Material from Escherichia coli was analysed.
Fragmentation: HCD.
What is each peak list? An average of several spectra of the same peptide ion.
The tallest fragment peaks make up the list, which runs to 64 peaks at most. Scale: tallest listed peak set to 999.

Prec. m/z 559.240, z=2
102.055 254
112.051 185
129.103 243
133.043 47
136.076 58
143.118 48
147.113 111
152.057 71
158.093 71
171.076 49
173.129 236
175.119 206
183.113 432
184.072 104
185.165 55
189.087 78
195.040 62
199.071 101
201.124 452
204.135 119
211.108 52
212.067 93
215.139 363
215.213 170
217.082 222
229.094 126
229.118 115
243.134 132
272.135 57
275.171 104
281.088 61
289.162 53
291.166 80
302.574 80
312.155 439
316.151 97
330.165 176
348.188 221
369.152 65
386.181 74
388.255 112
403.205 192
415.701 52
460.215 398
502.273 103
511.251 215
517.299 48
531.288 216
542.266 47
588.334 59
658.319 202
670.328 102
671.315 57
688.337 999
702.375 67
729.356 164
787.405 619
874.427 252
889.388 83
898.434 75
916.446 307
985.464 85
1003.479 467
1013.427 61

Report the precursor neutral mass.
Multiplying (m/z − 1.00728) by 2 gives a neutral mass of 1116.465 Da.

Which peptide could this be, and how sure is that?
NNC[Carbamidomethyl]AFYGSGK (0.99)

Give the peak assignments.
y1 +K	147.11
y2 +G	204.14
y3 +S	291.17
y4 +G	348.19
y5 +Y	511.25
y6 +F	658.32
y7 +A	729.36
y8 +C[Carbamidomethyl]	889.39
b2 +NN	229.09
y1-H2O	129.10
b2-NH3	212.07
C(cam) immonium	133.04
Y immonium	136.08

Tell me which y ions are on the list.
y1, y2, y3, y4, y5, y6, y7 and y8.

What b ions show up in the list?
b2.

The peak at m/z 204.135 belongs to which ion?
That's y2 at m/z 204.135, in other words the last 2 residues (GK), charge 1+.